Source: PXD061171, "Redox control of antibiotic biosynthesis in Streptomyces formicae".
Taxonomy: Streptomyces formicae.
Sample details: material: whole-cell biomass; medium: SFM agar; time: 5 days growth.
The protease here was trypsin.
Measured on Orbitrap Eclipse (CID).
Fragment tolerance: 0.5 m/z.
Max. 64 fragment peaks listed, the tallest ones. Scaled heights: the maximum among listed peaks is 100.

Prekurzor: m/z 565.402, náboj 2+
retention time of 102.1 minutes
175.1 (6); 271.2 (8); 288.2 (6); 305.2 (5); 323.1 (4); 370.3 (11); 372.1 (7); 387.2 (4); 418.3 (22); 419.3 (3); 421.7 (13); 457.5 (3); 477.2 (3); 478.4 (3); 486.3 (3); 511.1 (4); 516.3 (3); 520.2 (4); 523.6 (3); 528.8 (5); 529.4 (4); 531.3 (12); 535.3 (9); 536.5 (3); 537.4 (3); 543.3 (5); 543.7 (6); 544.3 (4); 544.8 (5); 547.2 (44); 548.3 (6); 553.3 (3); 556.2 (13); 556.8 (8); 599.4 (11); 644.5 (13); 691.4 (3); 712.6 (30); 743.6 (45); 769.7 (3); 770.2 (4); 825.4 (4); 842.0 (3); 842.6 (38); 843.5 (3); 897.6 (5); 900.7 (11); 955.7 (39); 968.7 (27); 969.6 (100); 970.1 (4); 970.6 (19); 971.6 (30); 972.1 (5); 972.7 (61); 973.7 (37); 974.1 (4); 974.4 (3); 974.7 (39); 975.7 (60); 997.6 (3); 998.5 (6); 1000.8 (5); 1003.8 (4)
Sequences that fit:
* [+304.2071]-LLLVVLR (prob. 99%)
PTMs: a TMTpro tag on the N-terminus
Chemical formula: C48[13C]7H101N11[15N]2O11
Theoretical neutral mass: 1128.7919 Da
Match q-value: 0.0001
Observed mass: 1128.789 Da
Assignments: b4 743.6, b6 955.7, b5 842.6, y6 712.6, b1 418.3, precursor-H2O++ 556.2, b3 644.5, b2 531.3, y3-NH3 370.3, y5 599.4, y2-NH3 271.2, y1 175.1, y2 288.2, y3 387.2, b5 M+1 843.5, b1 M+1 419.3